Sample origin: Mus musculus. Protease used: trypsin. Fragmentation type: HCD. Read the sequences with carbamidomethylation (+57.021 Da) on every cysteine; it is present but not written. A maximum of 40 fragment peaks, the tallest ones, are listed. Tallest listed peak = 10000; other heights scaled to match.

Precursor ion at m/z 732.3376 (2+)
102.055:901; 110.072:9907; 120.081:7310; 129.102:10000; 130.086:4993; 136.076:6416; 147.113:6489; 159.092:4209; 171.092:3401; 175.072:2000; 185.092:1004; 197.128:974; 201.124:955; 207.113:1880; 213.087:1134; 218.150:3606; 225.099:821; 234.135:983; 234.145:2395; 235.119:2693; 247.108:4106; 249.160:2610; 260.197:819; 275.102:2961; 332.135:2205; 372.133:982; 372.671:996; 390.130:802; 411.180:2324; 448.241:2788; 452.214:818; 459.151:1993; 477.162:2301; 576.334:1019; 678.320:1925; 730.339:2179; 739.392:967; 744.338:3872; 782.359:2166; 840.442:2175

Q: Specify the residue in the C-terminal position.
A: K, lysine.

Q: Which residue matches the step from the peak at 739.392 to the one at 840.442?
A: The peaks are 101.050 apart, matching threonine (T) with residue mass 101.048.

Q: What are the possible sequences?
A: (pyro)-QYDSFTYKTEAK
Assignment confidence: 0.99

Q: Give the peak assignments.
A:
y1-H2O: 129.10
immonium F: 120.08
y1: 147.11
immonium Y: 136.08
y1-NH3: 130.09
a2: 247.11
y2: 218.15
b2: 275.10
y4: 448.24
b4: 477.16
y7: 840.44
b4-H2O: 459.15
y5: 576.33
y6: 739.39
y2-NH3: 201.12
immonium E: 102.06
b3: 390.13

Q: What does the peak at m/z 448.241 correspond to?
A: Peak at m/z 448.241, assigned y4: the last 4 residues (TEAK), charge 1+.